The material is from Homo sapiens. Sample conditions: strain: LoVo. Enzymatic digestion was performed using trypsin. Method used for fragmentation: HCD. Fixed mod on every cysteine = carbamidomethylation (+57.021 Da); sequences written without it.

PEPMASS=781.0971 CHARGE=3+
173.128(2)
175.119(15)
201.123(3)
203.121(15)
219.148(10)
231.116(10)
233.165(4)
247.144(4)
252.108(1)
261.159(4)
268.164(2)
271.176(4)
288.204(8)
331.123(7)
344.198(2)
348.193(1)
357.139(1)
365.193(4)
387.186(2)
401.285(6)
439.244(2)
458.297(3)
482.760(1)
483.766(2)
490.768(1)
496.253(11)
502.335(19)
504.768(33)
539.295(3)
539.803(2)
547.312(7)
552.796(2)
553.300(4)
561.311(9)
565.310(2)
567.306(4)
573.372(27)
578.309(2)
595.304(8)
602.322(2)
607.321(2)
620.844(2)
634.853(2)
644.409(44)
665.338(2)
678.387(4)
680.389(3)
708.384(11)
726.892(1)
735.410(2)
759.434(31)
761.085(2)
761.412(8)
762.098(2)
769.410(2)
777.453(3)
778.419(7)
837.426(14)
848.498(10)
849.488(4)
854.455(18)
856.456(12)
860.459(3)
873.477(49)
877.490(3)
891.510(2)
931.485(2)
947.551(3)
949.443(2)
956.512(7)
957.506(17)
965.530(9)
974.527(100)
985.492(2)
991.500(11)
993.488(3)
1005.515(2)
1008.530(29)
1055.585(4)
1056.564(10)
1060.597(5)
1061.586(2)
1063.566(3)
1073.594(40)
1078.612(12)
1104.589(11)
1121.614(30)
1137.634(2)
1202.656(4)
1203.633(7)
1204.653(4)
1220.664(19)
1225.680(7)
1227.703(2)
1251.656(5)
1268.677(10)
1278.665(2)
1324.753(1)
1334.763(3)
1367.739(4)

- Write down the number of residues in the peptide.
  Residues: 20.

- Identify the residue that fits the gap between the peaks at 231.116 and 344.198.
  The gap is 113.082, which matches leucine or isoleucine (L/I), residue mass 113.084.

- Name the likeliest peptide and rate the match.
  MVINHLEK[Carbamyl]LFVTNDAATILR (confident, 99%)

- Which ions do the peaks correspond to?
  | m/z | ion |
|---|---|
| 173.128 | internal VT-CO |
| 175.119 | y1+ |
| 201.123 | internal VT |
| 203.121 | a2+ |
| 219.148 | internal FV-CO |
| 231.116 | b2+ |
| 233.165 | internal LF-CO |
| 247.144 | internal FV |
| 252.108 | internal NH |
| 261.159 | internal LF |
| 271.176 | y2-NH3+ |
| 288.204 | y2+ |
| 331.123 | internal TND |
| 344.198 | b3+ |
| 348.193 | internal FVT |
| 365.193 | internal INH |
| 401.285 | y3+ |
| 496.253 | b8-NH3++ |
| 502.335 | y4+ |
| 504.768 | b8++ |
| 552.796 | b9-NH3++ |
| 561.311 | b9++ |
| 567.306 | a5+ |
| 573.372 | y5+ |
| 595.304 | b5+ |
| 602.322 | y11-NH3++ |
| 644.409 | y6+ |
| 680.389 | a6+ |
| 708.384 | b6+ |
| 759.434 | y7+ |
| 837.426 | b7+ |
| 856.456 | y8-NH3+ |
| 873.477 | y8+ |
| 956.512 | y9-H2O+ |
| 957.506 | y9-NH3+ |
| 974.527 | y9+ |
| 991.500 | b8-NH3+ |
| 1008.530 | b8+ |
| 1055.585 | y10-H2O+ |
| 1056.564 | y10-NH3+ |
| 1073.594 | y10+ |
| 1104.589 | b9-NH3+ |
| 1121.614 | b9+ |
| 1202.656 | y11-H2O+ |
| 1203.633 | y11-NH3+ |
| 1220.664 | y11+ |
| 1251.656 | b10-NH3+ |
| 1268.677 | b10+ |
| 1367.739 | b11+ |

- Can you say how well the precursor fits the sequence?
  Calculated m/z 781.0947 implies an error of +3.0 ppm.

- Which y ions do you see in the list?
  y1, y2, y3, y4, y5, y6, y7, y8, y9, y10 and y11.

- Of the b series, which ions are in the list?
  b2, b3, b5, b6, b7, b8, b9, b10 and b11.

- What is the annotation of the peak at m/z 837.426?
  Ion: b7+. m/z: 837.426. Corresponds to the first 7 residues (MVINHLE), charge 1+.